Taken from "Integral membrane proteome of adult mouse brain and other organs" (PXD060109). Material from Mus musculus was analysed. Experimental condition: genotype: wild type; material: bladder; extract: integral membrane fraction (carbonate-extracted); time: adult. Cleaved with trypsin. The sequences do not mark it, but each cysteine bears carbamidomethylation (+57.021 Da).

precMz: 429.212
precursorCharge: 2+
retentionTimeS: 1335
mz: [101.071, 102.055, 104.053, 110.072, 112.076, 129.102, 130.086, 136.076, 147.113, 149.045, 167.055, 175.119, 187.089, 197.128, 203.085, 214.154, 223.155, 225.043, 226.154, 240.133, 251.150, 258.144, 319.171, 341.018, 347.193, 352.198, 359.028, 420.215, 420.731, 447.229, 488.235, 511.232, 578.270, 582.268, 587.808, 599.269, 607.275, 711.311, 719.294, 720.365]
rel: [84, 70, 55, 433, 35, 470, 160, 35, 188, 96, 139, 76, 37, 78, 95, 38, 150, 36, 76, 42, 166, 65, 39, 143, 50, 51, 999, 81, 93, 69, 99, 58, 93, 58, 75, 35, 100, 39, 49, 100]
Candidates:
- HLMEAEK (0.99)
Modifications: none
Elemental formula: C36H60N10O12S
Share of listed intensity explained: 45%
Neutral mass: 856.409 Da
Stretches of unproven order: M3-E4
Fragment ions:
immonium E	102.06
immonium M	104.05
immonium H	110.07
y1-H2O+	129.10
y1-NH3+	130.09
y1+	147.11
a2+	223.16
b2+	251.15
y2-H2O+	258.14
y3+	347.19
b4+	511.23
b5+	582.27
y5+	607.28
b6+	711.31
y6+	720.37